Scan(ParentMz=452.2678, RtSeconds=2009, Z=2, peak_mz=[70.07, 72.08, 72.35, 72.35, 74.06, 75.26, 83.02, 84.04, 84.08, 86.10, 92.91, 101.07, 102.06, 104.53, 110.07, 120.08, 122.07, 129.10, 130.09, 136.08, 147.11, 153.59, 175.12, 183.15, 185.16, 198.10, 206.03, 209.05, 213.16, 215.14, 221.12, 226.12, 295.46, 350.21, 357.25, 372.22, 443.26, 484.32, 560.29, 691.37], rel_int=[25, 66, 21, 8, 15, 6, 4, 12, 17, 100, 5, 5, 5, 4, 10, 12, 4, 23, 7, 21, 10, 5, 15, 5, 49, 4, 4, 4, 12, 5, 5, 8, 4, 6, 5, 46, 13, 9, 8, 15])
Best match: VLTFAPGAK (98%)
Modified residues: none; Calculated mass: 902.5226 Da; Error: -1.7 ppm; Share of listed intensity explained: 70%; Cleavages seen: 4 of 8; Protein match: Putative Universal stress protein (NITMOv2_3831, A0A0K2GGY3); Position in protein: 130-138; Stretches of unproven order: V1-L2, T3-F4, P6-A8
Peak labels:
70.07	imm. P
72.08	imm. V
74.06	imm. T
84.08	imm. K-NH3
86.10	imm. L/I
120.08	imm. F
129.10	y1-H2O
130.09	y1-NH3
147.11	y1
185.16	a2
213.16	b2
215.14	int. LT
226.12	int. APG
372.22	y4
443.26	y5
691.37	y7

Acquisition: This one is from Nitrospira moscoviensis. Sample conditions: run type: fraction series; strain: M-1; genome: NZ_CP011801.1; material: cells; medium: NOB mineral salts medium with nitrite; setting: membrane bioreactor, steady state; extract: soluble protein fraction, high pH reversed-phase fractionated; fraction: high pH fraction 8. Proteolytic enzyme: trypsin. The experiment used Q Exactive as its mass spectrometer.